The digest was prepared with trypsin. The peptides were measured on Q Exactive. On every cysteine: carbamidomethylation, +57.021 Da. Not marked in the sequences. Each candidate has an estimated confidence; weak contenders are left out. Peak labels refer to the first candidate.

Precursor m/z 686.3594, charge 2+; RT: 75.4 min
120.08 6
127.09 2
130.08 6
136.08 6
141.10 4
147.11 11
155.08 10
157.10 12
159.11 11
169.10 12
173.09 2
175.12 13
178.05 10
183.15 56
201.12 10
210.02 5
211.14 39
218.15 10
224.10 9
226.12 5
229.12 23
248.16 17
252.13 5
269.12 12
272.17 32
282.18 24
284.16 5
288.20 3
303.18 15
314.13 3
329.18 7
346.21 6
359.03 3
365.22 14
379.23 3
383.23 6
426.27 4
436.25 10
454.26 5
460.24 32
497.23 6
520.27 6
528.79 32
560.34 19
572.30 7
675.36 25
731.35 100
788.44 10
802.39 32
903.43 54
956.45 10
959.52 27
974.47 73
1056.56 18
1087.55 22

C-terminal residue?
K = lysine.

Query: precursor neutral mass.
It comes to 1370.704 Da, via (m/z − 1.00728) × 2.

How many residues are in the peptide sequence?
13 residues long.

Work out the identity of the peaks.
y(1)-NH3: 130.08
y(1): 147.11
a(2): 201.12
y(2): 218.15
b(2): 229.12
PGN internal: 269.12
y(3)-NH3: 329.18
y(3): 346.21
PGNLD internal: 497.23
y(10)-NH3++: 520.27
y(10)++: 528.79
y(5): 560.34
y(11)++: 572.30
y(6): 675.36
y(7): 788.44
y(9): 959.52
y(10): 1056.56

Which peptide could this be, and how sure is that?
* LDSPGNLDTLQAK (high)

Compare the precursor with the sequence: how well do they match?
The calculated m/z is 686.3594, so the error is +0.1 ppm.

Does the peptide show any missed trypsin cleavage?
No missed cleavages.